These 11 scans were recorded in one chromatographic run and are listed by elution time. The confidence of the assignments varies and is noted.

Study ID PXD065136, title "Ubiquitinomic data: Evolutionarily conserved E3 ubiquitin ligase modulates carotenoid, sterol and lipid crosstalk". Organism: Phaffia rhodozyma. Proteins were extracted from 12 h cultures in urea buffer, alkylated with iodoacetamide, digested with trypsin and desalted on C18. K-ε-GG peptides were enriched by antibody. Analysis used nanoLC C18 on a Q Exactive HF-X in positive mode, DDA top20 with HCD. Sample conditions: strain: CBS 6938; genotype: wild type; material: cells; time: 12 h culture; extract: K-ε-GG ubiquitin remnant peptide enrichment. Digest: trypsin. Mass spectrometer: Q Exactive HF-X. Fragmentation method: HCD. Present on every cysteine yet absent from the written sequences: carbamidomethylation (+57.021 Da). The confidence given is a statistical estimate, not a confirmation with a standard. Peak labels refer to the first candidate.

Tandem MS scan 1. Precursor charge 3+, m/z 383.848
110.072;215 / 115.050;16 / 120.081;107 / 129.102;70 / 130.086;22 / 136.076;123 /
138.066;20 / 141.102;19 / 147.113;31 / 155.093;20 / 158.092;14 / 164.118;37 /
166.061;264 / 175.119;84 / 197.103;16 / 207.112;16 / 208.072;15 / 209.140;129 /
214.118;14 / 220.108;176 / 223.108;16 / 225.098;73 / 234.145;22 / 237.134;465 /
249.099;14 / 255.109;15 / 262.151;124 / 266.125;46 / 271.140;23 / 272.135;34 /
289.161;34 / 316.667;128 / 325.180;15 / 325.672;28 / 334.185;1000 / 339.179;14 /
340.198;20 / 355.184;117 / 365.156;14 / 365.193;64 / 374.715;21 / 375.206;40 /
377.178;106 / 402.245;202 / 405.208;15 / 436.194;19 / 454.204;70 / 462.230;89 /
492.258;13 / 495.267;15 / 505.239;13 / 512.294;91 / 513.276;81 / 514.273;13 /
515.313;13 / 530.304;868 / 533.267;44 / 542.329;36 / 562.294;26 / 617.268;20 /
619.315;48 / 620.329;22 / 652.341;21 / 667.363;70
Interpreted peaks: y1 +K (147.113) | y2 +S (234.145) | y4 +GN (405.208) | y5 +G (462.230) | y6 +A (533.267) | b2 +SH (225.098) | b5 +SAA (454.204) | b6 +Y (617.268) | y1-H2O (129.102) | y1-NH3 (130.086) | y5-NH3++ (223.108) | b4-H2O (365.156) | b5-H2O (436.194) | a2 (197.103) | imm(H) (110.072) | imm(Y) (136.076)
Ranked matches: {"SHSAAYAGGNSK": 0.90}
Modified residues: none
Elemental formula: C47H72N16O18
Theoretical neutral mass: 1148.5210 Da
Taxon: Phaffia rhodozyma

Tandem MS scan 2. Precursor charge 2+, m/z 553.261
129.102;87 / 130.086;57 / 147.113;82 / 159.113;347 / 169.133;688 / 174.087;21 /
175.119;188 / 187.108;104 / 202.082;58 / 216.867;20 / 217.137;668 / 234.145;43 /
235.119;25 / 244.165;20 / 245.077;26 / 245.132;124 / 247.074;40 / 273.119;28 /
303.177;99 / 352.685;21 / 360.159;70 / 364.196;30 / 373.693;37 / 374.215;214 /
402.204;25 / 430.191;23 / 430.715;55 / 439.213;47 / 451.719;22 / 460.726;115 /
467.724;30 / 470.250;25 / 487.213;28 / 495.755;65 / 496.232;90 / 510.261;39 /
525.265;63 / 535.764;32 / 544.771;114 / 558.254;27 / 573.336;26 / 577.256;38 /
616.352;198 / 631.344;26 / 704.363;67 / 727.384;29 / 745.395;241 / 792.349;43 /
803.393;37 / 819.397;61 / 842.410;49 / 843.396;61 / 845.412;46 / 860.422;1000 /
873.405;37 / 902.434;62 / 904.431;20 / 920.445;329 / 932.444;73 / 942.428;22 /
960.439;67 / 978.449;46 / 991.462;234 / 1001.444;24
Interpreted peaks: y1 +K (147.113) | y3 +WH (470.250) | y5 +PH (704.363) | y5++ (352.685) | b2 +NS (202.082) | b3 +A (273.119) | y1-H2O (129.102) | y1-NH3 (130.086) | a2 (174.087)
Ranked matches: {"NSAEPHWHK": 0.90}
Modified residues: none
Elemental formula: C49H68N16O14
Theoretical neutral mass: 1104.5101 Da
Taxon: Phaffia rhodozyma

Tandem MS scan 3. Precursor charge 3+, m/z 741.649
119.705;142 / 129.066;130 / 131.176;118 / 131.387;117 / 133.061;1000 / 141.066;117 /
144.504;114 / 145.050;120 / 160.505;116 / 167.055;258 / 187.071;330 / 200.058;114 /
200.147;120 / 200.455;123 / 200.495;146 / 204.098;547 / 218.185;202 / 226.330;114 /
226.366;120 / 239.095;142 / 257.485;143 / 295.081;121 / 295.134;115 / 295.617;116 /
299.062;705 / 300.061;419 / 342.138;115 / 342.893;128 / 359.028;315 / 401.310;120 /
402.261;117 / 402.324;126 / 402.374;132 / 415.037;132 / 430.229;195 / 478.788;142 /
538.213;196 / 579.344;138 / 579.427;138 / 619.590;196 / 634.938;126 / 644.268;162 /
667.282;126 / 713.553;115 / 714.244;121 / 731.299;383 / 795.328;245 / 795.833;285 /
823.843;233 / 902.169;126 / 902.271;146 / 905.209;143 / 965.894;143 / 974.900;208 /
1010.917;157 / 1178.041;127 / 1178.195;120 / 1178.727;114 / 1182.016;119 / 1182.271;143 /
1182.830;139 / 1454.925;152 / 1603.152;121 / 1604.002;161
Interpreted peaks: y1 +N (133.061) | y2 +A (204.098) | b10++ (538.213) | b14++ (731.299) | b15++ +Q (795.328) | b16++ +G (823.843) | b20++ (974.900) | y2-NH3 (187.071) | y21-NH3++ (1010.917) | b20-H2O++ (965.894) | b15++ M+1 (795.833)
Ranked matches: {"GQDAHAQDHDVTGEQGSGTGAAN": 0.90}
Modified residues: none
Elemental formula: C86H131N31O39
Theoretical neutral mass: 2221.9220 Da
Taxon: Phaffia rhodozyma

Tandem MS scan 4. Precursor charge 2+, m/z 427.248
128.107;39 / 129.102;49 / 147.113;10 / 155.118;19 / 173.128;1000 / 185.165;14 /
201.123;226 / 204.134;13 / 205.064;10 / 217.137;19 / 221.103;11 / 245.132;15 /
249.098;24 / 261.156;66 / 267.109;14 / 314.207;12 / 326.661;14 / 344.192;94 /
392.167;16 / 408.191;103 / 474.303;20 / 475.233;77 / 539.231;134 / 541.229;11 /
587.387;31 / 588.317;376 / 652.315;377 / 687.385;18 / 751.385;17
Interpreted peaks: y4 (474.303) | y5 +L (587.387) | b2 +EH (267.109) | y3-NH3 (344.192) | b2-H2O (249.098)
Ranked matches: {"EHLLVSR": 0.90}
Modified residues: none
Elemental formula: C37H64N12O11
Theoretical neutral mass: 852.4818 Da
Taxon: Phaffia rhodozyma
Likely co-fragmented peptide: TVLMM(+15.99)GGK (2+, m/z 426.72): y1 (147.113) | b2 (201.123) | y2 (204.134) | y3 (261.156) | b3 (314.207) | y4 (408.191) | y5 (539.231) | y6 (652.315) | y7 (751.385)

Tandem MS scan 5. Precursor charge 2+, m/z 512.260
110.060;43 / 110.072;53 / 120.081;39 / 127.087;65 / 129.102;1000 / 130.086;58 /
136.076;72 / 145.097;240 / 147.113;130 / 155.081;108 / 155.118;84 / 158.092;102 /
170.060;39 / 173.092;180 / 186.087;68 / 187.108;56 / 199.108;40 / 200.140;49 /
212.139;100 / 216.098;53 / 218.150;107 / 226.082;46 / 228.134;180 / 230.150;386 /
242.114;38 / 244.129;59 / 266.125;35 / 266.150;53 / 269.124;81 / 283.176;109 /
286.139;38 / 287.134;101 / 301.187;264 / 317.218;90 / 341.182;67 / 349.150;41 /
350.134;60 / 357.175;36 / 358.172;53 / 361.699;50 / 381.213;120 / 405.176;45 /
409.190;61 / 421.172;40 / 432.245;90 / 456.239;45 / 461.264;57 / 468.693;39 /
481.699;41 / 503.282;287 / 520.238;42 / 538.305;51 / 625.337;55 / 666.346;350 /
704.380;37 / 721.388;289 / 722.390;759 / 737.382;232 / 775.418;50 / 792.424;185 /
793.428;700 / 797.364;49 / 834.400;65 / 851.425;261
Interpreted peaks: y1 +K (147.113) | y2 +A (218.150) | y3 +V (317.218) | y4 +D (432.245) | y5 +A (503.282) | y6 +Y (666.346) | y7 +A (737.382) | y8 +N (851.425) | b2 +AT (173.092) | b3 +N (287.134) | b4 +A (358.172) | y1-H2O (129.102) | y1-NH3 (130.086) | y2-H2O (200.140) | y8-NH3 (834.400) | b2-H2O (155.081) | b3-H2O (269.124) | a2 (145.097) | internal ADV (286.139) | internal NAY (349.150) | internal YAD (350.134) | internal ADVA (357.175) | internal AYAD (421.172) | imm(Y) (136.076)
Ranked matches: {"ATNAYADVAK": 0.99}
Modified residues: none
Elemental formula: C44H70N12O16
Theoretical neutral mass: 1022.5033 Da
Taxon: Phaffia rhodozyma
Likely co-fragmented peptide: TKAPSGVSFK (2+, m/z 511.29): b2 (230.150) | b3 (301.187) | y3 (381.213) | y7 (721.388) | y8 (792.424)

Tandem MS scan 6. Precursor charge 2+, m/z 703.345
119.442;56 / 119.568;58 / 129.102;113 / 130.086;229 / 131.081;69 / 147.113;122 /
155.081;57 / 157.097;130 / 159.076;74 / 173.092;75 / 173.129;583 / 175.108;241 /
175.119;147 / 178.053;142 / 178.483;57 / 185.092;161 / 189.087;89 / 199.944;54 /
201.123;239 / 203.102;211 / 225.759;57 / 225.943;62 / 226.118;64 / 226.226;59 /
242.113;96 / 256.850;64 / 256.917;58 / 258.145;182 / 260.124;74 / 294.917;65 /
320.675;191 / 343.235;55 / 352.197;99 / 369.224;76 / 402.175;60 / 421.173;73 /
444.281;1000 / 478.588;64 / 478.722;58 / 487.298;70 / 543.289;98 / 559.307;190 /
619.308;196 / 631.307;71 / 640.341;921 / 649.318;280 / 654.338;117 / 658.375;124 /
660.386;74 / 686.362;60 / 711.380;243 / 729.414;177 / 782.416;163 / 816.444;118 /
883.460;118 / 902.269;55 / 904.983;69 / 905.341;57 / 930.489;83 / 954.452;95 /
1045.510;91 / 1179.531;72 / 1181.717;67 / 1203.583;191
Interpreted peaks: y1 +K (147.113) | y4 +PSI (444.281) | y5 +D (559.307) | y6 +V (658.375) | y7 +A (729.414) | y8 +S (816.444) | y9 +N (930.489) | y10 +D (1045.510) | y12 +GT (1203.583) | b2 +TT (203.102) | b3 +G (260.124) | y1-H2O (129.102) | y1-NH3 (130.086) | b2-H2O (185.092) | b3-H2O (242.113) | a2 (175.108) | internal SAV (258.145)
Ranked matches: {"TTGTDNSAVDPSIK": 0.99}
Modified residues: none
Elemental formula: C57H96N16O25
Theoretical neutral mass: 1404.6733 Da
Taxon: Phaffia rhodozyma

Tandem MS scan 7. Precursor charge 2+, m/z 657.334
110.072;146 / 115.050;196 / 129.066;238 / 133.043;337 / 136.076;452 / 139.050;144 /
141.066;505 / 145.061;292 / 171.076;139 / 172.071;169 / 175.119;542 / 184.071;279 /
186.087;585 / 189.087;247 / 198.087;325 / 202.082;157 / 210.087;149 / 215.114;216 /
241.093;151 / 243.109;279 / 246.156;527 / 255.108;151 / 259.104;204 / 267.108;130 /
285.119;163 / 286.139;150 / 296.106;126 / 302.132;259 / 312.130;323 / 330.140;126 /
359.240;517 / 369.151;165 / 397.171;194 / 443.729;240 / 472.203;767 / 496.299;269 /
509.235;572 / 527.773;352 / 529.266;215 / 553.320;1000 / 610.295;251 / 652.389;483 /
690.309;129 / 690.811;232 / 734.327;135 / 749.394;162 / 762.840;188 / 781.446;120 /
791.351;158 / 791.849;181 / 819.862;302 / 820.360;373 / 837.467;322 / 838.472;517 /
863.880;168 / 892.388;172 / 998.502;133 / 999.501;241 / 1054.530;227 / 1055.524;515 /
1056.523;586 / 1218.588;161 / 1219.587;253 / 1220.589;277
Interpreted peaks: y1 +R (175.119) | y6 (749.394) | y7++ +H (443.729) | y9 +PA (1054.530) | y9++ (527.773) | b2-H2O (141.066) | imm(H) (110.072)
Ranked matches: {"TGTPAHEFLANR": 0.90}
Modified residues: none
Elemental formula: C57H88N18O18
Theoretical neutral mass: 1312.6524 Da
Taxon: Phaffia rhodozyma

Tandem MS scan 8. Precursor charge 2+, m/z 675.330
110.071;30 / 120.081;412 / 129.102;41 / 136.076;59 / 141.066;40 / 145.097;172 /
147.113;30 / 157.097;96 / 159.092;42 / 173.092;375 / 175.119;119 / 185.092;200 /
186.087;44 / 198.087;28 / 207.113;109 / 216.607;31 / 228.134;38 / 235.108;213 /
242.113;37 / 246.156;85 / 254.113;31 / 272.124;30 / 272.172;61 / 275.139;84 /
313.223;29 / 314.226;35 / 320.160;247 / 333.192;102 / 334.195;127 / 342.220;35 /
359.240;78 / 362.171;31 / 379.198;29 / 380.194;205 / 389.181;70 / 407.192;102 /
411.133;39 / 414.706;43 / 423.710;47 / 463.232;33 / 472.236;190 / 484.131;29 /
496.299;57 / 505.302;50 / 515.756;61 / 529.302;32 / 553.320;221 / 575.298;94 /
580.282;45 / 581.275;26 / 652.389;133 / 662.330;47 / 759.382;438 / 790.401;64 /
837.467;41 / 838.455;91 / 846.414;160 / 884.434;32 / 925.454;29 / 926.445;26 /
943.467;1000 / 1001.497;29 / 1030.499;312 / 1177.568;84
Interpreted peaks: y1 +R (175.119) | y2 +A (246.156) | y5 +PTM (575.298) | y6 +S (662.330) | y7 +P (759.382) | y7++ (380.194) | y8 +S (846.414) | y8++ (423.710) | y9 +P (943.467) | y9++ (472.236) | y10 +S (1030.499) | y10++ (515.756) | y11 +F (1177.568) | b2 +TA (173.092) | b3 +F (320.160) | b4 +S (407.192) | y8-H2O++ (414.706) | y9-H2O (925.454) | y9-NH3 (926.445) | y9-H2O++ (463.232) | y11-H2O++ (580.282) | b4-H2O (389.181) | a2 (145.097) | a4 (379.198) | internal SP-CO (157.097) | internal SP (185.092) | internal FS-CO (207.113) | internal FS (235.108) | internal SPS-H2O (254.113) | internal SPS (272.124) | imm(F) (120.081)
Ranked matches: {"TAFSPSPSPTMAR": 0.99}
Modified residues: none
Elemental formula: C58H92N16O19S
Theoretical neutral mass: 1348.6445 Da
Taxon: Phaffia rhodozyma

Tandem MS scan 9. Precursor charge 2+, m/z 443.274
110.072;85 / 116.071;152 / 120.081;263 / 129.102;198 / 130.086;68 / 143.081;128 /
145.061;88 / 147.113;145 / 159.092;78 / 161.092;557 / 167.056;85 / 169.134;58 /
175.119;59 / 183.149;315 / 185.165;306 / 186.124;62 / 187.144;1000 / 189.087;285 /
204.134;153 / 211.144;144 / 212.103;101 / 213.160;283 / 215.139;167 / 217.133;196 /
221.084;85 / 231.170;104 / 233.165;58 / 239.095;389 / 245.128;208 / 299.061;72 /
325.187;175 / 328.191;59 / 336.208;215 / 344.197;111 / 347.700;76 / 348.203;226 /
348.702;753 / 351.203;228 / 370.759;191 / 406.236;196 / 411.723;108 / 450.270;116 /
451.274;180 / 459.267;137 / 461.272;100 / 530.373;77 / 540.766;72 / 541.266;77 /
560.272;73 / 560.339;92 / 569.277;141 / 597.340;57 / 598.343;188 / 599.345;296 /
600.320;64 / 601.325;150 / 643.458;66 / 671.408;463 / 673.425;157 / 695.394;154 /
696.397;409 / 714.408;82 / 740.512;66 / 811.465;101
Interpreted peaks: y1 +K (147.113) | y6 (671.408) | y6++ (336.208) | b2 +TL (215.139) | y1-H2O (129.102) | y1-NH3 (130.086) | a2 (187.144)
Ranked matches: {"TLPNLLSK": 0.75}

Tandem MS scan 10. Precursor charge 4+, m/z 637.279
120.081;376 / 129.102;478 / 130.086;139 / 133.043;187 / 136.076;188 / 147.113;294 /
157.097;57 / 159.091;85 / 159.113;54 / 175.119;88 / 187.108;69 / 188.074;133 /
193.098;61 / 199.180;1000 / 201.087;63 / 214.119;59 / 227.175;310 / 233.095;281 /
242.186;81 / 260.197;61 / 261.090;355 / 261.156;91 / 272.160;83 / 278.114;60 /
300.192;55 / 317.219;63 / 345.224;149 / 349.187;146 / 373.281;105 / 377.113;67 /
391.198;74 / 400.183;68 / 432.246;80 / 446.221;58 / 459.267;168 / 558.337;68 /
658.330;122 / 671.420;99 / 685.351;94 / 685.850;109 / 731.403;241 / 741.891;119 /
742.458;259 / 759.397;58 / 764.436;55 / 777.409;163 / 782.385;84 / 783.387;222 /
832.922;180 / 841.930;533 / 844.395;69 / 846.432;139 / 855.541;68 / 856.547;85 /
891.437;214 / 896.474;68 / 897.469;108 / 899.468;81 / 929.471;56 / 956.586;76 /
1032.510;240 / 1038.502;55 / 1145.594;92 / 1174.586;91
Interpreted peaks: y1 +K (147.113) | y3 +AV (317.219) | y3++ (159.113) | y4 +D (432.246) | y6 +GK(+114.04) (731.403) | y7 +C (891.437) | y7++ (446.221) | y8 +F (1038.502) | b2 +ME (261.090) | y1-H2O (129.102) | y1-NH3 (130.086) | y3-NH3 (300.192) | a2 (233.095) | internal TCD (377.113) | imm(F) (120.081) | imm(C(cam)) (133.043) | imm(Y) (136.076) | imm(W) (159.091)
Ranked matches: {"MEVWQHGTYTCDFCGK(+114.04)DAVK": 0.90}
Modified residues: a diglycine remnant of ubiquitin on K16
Elemental formula: C109H160N30O35S3
Theoretical neutral mass: 2545.0825 Da
Taxon: Phaffia rhodozyma
Likely co-fragmented peptide: KLWSEVADGIR (2+, m/z 637.35): y1 (175.119) | b2 (242.186) | y3 (345.224) | y7 (759.397) | y8 (846.432) | b8 (929.471) | y9 (1032.510) | y10 (1145.594)

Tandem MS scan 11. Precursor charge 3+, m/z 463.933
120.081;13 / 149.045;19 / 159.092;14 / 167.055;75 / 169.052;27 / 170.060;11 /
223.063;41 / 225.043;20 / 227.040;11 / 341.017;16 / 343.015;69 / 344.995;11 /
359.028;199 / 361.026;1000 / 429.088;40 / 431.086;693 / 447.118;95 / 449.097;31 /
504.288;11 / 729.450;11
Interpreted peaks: -
Ranked matches: {"VGLVADAYK(+114.04)LAR": 0.60}